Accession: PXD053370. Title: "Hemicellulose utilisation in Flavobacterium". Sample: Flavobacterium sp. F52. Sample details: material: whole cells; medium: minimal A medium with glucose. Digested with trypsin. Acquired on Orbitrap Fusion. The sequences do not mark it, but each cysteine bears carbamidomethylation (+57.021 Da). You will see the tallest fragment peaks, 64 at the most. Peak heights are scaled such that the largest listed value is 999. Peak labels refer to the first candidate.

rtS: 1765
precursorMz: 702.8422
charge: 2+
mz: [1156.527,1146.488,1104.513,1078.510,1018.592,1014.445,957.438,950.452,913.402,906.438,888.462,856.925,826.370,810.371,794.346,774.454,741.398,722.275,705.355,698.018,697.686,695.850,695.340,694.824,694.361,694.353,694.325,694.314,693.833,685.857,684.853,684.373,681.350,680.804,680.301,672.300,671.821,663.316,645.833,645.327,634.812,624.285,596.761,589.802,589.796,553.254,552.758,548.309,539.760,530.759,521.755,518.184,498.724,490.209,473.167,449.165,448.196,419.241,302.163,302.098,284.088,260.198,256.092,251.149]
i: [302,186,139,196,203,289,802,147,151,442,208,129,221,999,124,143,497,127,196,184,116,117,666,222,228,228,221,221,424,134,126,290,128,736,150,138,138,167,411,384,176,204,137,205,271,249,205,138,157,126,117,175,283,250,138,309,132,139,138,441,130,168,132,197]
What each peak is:
260.198: y2
645.327: y10++
663.316: b5
826.370: b6
913.402: b7
1014.445: b8
448.196: b7-H2O++
498.724: b8-H2O++
693.833: p-H2O++
694.325: p-NH3++
645.833: y10++ M+1
694.824: p-NH3++ M+1
Match: DRDYLYSTMIK
Match probability: 0.98
Could also be: none
Molecular formula: C62H97N15O20S
Share of listed intensity explained: 20%
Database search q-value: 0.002
Order taken from the database: R2-L5, I10-K11
Looks chimeric with: AMDEAFGPLGNQR (2+), giving y6 684.373, b7 722.275, y7 741.398, y8 888.462